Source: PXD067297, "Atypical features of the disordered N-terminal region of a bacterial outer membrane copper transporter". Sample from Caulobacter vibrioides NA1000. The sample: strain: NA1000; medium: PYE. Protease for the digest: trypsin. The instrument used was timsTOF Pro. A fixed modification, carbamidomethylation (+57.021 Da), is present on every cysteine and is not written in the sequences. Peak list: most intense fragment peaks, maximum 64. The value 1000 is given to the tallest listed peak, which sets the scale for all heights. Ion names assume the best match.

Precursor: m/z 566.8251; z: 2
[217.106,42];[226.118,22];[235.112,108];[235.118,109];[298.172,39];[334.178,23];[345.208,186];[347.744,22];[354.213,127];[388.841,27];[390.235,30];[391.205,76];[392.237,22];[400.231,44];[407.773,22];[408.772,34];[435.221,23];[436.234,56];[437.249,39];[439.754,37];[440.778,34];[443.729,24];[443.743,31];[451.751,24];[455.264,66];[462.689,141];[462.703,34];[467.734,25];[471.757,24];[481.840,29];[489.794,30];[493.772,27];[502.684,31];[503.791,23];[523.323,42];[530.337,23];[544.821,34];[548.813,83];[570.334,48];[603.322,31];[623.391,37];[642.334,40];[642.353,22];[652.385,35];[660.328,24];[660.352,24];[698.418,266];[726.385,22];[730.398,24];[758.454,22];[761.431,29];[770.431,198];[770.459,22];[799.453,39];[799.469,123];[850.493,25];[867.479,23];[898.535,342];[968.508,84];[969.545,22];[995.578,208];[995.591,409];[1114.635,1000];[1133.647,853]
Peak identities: {"b2-H2O": 217.106, "PAG internal": 226.118, "b2": 235.118, "y3": 345.208, "PAGK internal": 354.213, "y8++": 400.231, "y10-NH3++": 489.794, "b10++": 493.772, "y5": 530.337, "b6": 603.322, "b7-H2O": 642.334, "b7": 660.352, "y7": 698.418, "b8-H2O": 770.431, "y8": 799.469, "b9-H2O": 867.479, "y9": 898.535, "y10": 995.591}
Peptide: HPVTPAGKPTK, probability 99%
Modifications: none
Molecular formula: C51H85N15O14
Calculated monoisotopic mass: 1131.6400 Da
Explained intensity: 36%
Bond coverage: 8 of 10
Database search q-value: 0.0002
Organism: Caulobacter vibrioides
Observed mass: 1131.636 Da
Order taken from the database: P5-A6, P9-T10